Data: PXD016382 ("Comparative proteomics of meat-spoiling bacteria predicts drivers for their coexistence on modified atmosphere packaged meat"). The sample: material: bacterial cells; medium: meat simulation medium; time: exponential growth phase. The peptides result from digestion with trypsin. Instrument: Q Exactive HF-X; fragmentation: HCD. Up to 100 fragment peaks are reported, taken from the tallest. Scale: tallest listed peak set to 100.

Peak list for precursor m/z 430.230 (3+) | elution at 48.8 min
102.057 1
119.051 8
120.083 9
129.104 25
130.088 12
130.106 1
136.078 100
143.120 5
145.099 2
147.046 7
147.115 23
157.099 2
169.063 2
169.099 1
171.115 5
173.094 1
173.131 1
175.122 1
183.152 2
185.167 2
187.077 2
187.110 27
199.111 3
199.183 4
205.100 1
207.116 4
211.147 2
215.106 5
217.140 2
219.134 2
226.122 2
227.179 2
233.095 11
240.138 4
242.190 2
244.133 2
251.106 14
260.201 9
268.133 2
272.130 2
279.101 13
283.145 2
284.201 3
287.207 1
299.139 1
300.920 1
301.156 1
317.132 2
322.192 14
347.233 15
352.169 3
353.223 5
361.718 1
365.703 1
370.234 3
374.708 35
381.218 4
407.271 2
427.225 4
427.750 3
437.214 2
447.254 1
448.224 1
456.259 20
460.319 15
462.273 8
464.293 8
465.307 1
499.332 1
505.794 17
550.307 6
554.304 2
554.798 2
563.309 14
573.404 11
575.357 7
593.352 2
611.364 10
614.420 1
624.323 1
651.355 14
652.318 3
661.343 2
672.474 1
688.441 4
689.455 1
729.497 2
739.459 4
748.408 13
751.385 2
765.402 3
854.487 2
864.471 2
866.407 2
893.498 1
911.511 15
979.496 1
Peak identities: 147.115 -> y1 +K, 260.201 -> y2 +L, 407.271 -> y3 +F, 464.293 -> y4 +G, 611.364 -> y5 +F, 739.459 -> y6 +K, 370.234 -> y6 2+, 854.487 -> y7 +D, 427.750 -> y7 2+, 911.511 -> y8 +G, 456.259 -> y8 2+, 505.794 -> y9 2+ +V, 563.309 -> y10 2+ +D, 279.101 -> b2 +YD, 129.104 -> y1-H2O, 130.088 -> y1-NH3, 242.190 -> y2-H2O, 361.718 -> y6-NH3 2+, 893.498 -> y8-H2O, 447.254 -> y8-H2O 2+, 554.304 -> y10-H2O 2+, 554.798 -> y10-NH3 2+, 251.106 -> a2, 157.099 -> int VG, 187.110 -> int DV-CO, 205.100 -> int FG, 215.106 -> int DV, 244.133 -> int DK, 272.130 -> int DVG, 301.156 -> int GDK, 352.169 -> int FGF, 448.224 -> int GDKF, 120.083 -> imm(F), 136.078 -> imm(Y), 130.106 -> y1-H2O isotope
Potential peptides:
1. YDVGDKFGFLK [99%]
Mods: none | Formula: C62H89N13O17 | Calculated monoisotopic mass: 1287.6499 Da | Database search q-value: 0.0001 | Observed mass: 1287.668 Da